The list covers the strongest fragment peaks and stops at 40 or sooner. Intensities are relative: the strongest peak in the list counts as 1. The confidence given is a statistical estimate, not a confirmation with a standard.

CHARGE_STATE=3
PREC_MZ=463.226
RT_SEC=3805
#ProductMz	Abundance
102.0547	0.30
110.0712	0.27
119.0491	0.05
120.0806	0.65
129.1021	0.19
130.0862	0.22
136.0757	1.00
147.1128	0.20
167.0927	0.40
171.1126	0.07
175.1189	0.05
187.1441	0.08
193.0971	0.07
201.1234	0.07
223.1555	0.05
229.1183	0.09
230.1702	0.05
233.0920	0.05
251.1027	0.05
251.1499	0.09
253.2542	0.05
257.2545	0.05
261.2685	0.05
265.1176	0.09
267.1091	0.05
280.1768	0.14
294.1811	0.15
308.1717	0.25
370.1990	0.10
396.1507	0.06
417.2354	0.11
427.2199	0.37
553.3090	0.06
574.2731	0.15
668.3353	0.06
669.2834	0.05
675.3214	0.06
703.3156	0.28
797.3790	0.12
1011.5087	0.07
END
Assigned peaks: y1 at 147.1128, y2 at 294.1811, b2 at 308.1717, b4 at 574.2731, b5 at 703.3156, y1-H2O at 129.1021, y1-NH3 at 130.0862, y5-NH3 at 668.3353, y6-NH3 at 797.3790, b3-H2O at 427.2199, a1 at 167.0927, a2 at 280.1768, a3 at 417.2354, a5 at 675.3214, int(EV-CO) at 201.1234, int(LH-CO) at 223.1555, int(EV) at 229.1183, int(LH) at 251.1499, int(HE) at 267.1091, int(HEE) at 396.1507, immonium E at 102.0547, immonium H at 110.0712, immonium F at 120.0806, immonium Y at 136.0757
Sequences that fit:
* H(cam)LHEEVEYFK: 0.40
* HLH(cam)EEVEYFK: 0.15
* (cam)-HLHEEVEYFK: 0.10
* HLHE(cam)EVEYFK: 0.05
* anything else: 0.30
These differ only in where the modification sits.
Neutral mass: 1386.656 Da

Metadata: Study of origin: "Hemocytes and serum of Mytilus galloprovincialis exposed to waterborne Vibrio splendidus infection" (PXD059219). organism=Mytilus galloprovincialis. Conditions of this sample: run type: fraction series; material: hemocytes; tmt mix: 5 control and 5 Vibrio splendidus infected pools; fraction: high pH fraction 1. Protein cleavage by trypsin. Tandem mass spectra were obtained on LTQ Orbitrap Elite.